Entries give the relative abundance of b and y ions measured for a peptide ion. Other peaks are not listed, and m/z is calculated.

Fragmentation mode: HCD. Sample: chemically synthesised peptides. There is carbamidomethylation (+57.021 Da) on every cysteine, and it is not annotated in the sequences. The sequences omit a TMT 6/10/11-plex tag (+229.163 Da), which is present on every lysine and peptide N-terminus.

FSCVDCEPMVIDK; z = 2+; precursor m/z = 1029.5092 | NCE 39
376.276 999 y1
377.239 300 b1
464.271 200 b2
491.303 280 y2
604.387 240 y3
624.301 310 b3
703.455 110 y4
723.370 140 b4
834.496 40 y5
838.397 509 b5
931.548 330 y6
998.427 160 b6
1060.591 20 y7
1127.470 240 b7
1220.622 50 y8
1224.523 40 b8
1335.649 20 y9
1355.563 70 b9
1434.717 10 y10
1454.632 20 b10
1567.716 10 b11
1682.743 10 b12

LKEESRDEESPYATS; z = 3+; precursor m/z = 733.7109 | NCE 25
106.050 133 y1
207.098 999 y2
278.135 67 y3
343.254 67 b1
350.760 33 b2(2+)
415.281 100 b3(2+)
479.802 133 b4(2+)
538.251 100 y5
658.882 366 b7(2+)
723.404 133 b8(2+)

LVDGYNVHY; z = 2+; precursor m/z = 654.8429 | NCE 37
182.081 10 y1
319.140 370 y2
343.254 150 b1
418.208 20 y3
442.323 130 b2
557.350 330 b3
564.306 10 b8(2+)
614.371 310 b4
752.336 10 y6
777.434 400 b5
891.477 999 b6
990.546 240 b7

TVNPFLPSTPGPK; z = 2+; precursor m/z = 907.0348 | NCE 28
331.218 270 b1
376.276 40 y1
430.286 280 b2
473.328 240 y2
530.350 80 y3
544.329 619 b3
627.403 999 y4
641.382 90 b4
728.450 110 y5
788.450 460 b5
815.482 60 y6
901.534 599 b6
912.535 939 y7
998.587 10 b7
1025.619 130 y8
1085.619 50 b8
1172.688 30 y9
1186.667 90 b9
1269.740 200 y10
1340.741 20 b11
1383.783 60 y11
1482.852 20 y12

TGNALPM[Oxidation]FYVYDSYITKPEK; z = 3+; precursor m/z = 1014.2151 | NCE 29
331.218 75 b1
376.276 283 y1
388.239 38 b2
480.318 75 y4(2+)
502.282 75 b3
530.842 132 y5(2+)
573.319 245 b4
587.384 94 y6(2+)
602.371 773 y3
668.916 57 y7(2+)
686.403 999 b5
712.432 434 y8(2+)
769.945 57 y9(2+)
851.477 132 y10(2+)
901.011 38 y11(2+)
930.492 75 b7
959.629 151 y4
982.543 207 y12(2+)
1056.077 57 y13(2+)
1060.677 245 y5
1077.560 94 b8
1129.595 38 y14(2+)
1173.761 132 y6
1178.121 226 y15(2+)
1220.137 170 b17(2+)
1240.623 38 b9
1336.824 38 y7
1339.692 94 b10
1423.856 75 y8
1538.883 75 y9
1617.782 57 b12
1701.946 113 y10

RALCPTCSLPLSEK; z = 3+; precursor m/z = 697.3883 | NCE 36
285.700 10 b3(2+)
365.715 60 b4(2+)
376.276 240 y1
386.271 30 b1
401.747 110 y5(2+)
414.242 20 b5(2+)
464.765 80 b6(2+)
505.318 160 y2
544.781 260 b7(2+)
570.393 20 b3
588.297 460 b8(2+)
592.350 589 y3
632.344 30 y9(2+)
644.839 180 b9(2+)
693.365 40 b10(2+)
705.434 350 y4
730.423 30 b4
749.907 20 b11(2+)
802.487 999 y5
915.571 50 y6
928.524 50 b6
1002.603 40 y7
1088.554 20 b7
1162.634 20 y8
1175.586 130 b8
1263.682 30 y9
1288.670 90 b9

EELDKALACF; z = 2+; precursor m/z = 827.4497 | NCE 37
326.117 130 y2
359.213 270 b1
488.255 390 b2
537.316 400 b5(2+)
572.834 909 b6(2+)
601.339 160 b3
629.376 939 b7(2+)
664.895 659 b8(2+)
716.366 999 b4
744.910 280 b9(2+)
938.533 430 y6
1053.560 120 y7
1073.624 120 b5
1144.661 110 b6
1166.644 90 y8
1257.745 80 b7
1295.687 120 y9
1328.783 40 b8

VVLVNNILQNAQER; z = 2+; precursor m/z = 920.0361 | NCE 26
175.119 380 y1
304.162 60 y2
329.239 999 b1
428.307 839 b2
432.220 90 y3
503.257 110 y4
541.391 709 b3
617.300 210 y5
640.460 689 b4
745.359 230 y6
754.502 210 b5
755.920 30 y13(2+)
858.443 330 y7
868.545 190 b6
971.527 120 y8
981.629 300 b7
1085.570 170 y9
1094.714 210 b8
1199.613 509 y10
1222.772 120 b9
1298.681 360 y11
1411.765 410 y12
1510.834 450 y13
1535.911 40 b12
1664.953 110 b13

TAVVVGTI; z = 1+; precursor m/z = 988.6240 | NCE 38
331.218 230 b1
402.255 719 b2
501.323 999 b3
600.392 569 b4
699.460 130 b5
756.482 70 b6
857.529 20 b7

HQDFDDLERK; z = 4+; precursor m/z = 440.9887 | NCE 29
184.118 190 b1(2+)
248.147 180 b2(2+)
266.692 100 y2(2+)
305.661 709 b3(2+)
331.213 50 y3(2+)
367.229 739 b1
376.276 70 y1
379.195 30 b4(2+)
384.547 30 y7(3+)
387.755 599 y4(2+)
445.269 529 y5(2+)
462.560 30 b9(3+)
465.575 40 y9(3+)
494.222 190 b6(2+)
495.288 50 b2
502.782 879 y6(2+)
576.317 999 y7(2+)
610.315 150 b3
633.830 829 y8(2+)
697.859 120 y9(2+)

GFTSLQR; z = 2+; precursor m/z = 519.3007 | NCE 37
175.119 999 y1
287.192 130 b1
302.674 60 y5(2+)
303.178 70 y2
416.262 40 y3
434.260 160 b2
503.294 80 y4
535.308 260 b3
604.341 390 y5
622.340 989 b4
735.424 519 b5
751.410 90 y6
863.482 280 b6